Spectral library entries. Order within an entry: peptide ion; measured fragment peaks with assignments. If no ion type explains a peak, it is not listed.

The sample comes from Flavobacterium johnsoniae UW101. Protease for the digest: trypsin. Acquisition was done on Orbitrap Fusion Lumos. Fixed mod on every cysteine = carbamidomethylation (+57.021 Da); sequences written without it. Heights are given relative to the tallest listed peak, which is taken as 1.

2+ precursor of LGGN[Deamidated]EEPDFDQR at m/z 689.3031
Mz=777.352 abundance=1.00 label=y6+
Mz=303.177 abundance=0.50 label=y2+
Mz=906.395 abundance=0.20 label=y7+
Mz=565.273 abundance=0.19 label=y4+
Mz=1264.508 abundance=0.13 label=y11+
Mz=1035.437 abundance=0.10 label=y8+
Mz=418.205 abundance=0.10 label=y3+
Mz=171.112 abundance=0.09 label=b2+
Mz=760.331 abundance=0.06 label=y6-NH3+
Mz=259.092 abundance=0.06 label=EE internal
Mz=680.300 abundance=0.06 label=y5+
Mz=1017.432 abundance=0.05 label=y8-H2O+
Mz=343.161 abundance=0.05 label=b4+
Mz=888.384 abundance=0.05 label=y7-H2O+
Mz=228.134 abundance=0.05 label=b3+
Mz=244.093 abundance=0.05 label=DQ internal
Mz=454.193 abundance=0.05 label=b5-H2O+
Mz=175.119 abundance=0.04 label=y1+
Mz=1207.497 abundance=0.04 label=y10+
Mz=286.152 abundance=0.04 label=y2-NH3+
Mz=241.082 abundance=0.04 label=EE-H2O internal
Mz=230.077 abundance=0.04 label=GGN[Deamidated] internal
Mz=475.183 abundance=0.04 label=PDFD internal
Mz=359.120 abundance=0.03 label=GGN[Deamidated]E internal
Mz=245.077 abundance=0.03 label=N[Deamidated]E internal
Mz=325.151 abundance=0.03 label=b4-H2O+
Mz=389.181 abundance=0.02 label=y6++
Mz=173.055 abundance=0.02 label=GN[Deamidated] internal
Mz=143.118 abundance=0.02 label=a2+
Certainty: probable, 90%